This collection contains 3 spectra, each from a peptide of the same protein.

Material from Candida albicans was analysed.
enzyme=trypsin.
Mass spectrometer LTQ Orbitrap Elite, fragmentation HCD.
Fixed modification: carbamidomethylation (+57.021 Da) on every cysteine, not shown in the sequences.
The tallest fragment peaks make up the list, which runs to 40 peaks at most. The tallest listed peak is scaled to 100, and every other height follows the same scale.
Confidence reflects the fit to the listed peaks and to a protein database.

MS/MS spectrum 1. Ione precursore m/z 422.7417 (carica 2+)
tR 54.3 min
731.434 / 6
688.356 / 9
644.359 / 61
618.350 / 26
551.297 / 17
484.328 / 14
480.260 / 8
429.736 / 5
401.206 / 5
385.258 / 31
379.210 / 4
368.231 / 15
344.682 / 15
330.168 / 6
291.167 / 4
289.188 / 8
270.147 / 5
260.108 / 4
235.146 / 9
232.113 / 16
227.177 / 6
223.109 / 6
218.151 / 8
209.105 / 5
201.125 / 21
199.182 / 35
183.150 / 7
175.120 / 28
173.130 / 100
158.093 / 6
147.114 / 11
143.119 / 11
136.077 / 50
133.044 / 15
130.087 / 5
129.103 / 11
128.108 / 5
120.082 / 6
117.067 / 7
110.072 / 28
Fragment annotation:
  133.044 immonium C(cam)
  158.093 y1-NH3
  173.130 a2
  175.120 y1
  201.125 b2
  232.113 CV-CO internal
  260.108 CV internal
  368.231 y3-NH3
  385.258 y3
  484.328 y4
  644.359 y5
Best hit: SICVPIR (confidence 0.98)

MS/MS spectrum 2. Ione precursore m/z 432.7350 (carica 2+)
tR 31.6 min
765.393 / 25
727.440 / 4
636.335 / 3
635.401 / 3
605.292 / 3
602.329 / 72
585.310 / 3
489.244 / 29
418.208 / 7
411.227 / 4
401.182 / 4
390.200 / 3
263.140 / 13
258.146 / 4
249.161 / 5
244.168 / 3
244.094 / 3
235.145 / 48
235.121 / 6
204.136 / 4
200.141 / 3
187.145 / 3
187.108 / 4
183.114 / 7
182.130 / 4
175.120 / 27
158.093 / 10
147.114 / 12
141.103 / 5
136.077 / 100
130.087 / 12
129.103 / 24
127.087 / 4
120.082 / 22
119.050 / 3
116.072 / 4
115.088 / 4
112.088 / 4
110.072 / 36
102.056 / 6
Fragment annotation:
  102.056 immonium E
  112.088 immonium R-NH3
  136.077 immonium Y
  158.093 y1-NH3
  175.120 y1
  235.145 a2
  244.094 NE internal
  263.140 b2
  401.182 y3-NH3
  418.208 y3
  489.244 y4
  602.329 y5
  765.393 y6
Best hit: VYLANER (confidence 0.99)

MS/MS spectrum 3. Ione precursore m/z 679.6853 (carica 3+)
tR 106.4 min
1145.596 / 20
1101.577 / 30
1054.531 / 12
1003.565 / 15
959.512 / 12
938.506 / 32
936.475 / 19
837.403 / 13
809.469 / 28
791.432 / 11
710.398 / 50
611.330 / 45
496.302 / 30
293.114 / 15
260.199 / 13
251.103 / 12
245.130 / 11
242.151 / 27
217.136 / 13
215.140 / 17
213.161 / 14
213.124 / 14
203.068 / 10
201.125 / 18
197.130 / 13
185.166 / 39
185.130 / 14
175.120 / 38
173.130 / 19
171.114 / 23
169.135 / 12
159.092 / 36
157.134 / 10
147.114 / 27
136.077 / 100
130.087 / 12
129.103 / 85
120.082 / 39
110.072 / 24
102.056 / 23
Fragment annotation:
  102.056 immonium E
  110.072 immonium H
  136.077 immonium Y
  157.134 AL-CO internal
  175.120 y1
  185.130 AL internal
  251.103 SY internal
  293.114 YE internal
  496.302 y4
  611.330 y5
  710.398 y6
  809.469 y7
  837.403 b7
  936.475 b8
  938.506 y8
  1101.577 y9
Best hit: IKESESYVYEVVDALHR (confidence 0.98)

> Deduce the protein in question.
Vacuolar transporter chaperone complex subunit 4 (VTC4, Q59PH5).

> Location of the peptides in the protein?
IKESESYVYEVVDALHR (74-90), SICVPIR (604-610), VYLANER (615-621).

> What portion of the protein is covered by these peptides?
In residues: 31 of 709, or 4%.